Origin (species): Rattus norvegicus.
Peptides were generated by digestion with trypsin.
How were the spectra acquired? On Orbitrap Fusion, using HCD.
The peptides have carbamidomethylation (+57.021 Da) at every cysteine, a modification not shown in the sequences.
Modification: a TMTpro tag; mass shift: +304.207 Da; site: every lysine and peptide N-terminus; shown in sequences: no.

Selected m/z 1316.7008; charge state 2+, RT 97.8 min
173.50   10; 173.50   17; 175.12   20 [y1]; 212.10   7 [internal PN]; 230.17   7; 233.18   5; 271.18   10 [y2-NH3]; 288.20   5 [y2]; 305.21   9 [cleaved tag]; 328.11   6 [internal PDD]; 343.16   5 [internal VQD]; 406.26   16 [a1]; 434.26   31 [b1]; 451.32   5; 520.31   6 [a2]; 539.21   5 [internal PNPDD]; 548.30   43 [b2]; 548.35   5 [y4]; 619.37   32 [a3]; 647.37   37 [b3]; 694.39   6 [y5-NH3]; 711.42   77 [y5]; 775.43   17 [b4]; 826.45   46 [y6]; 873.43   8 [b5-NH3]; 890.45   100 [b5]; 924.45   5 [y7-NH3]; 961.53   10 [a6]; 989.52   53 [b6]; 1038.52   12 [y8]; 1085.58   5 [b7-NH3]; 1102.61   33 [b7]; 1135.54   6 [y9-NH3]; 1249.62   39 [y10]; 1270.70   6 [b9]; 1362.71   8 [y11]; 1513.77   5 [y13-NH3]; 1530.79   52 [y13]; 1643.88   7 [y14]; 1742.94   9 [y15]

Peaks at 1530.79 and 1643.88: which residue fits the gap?
The observed gap, 113.09, agrees with the residue mass of leucine or isoleucine (L/I), 113.08.

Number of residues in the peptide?
20 residues in total.

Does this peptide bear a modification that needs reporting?
Modifications to report: none.

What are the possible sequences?
ENVQDVLPALPNPDDYFLLR (confidence 0.99)

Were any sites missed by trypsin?
No.

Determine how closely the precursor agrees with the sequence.
The expected m/z is 1316.7007, making the error +0.1 ppm.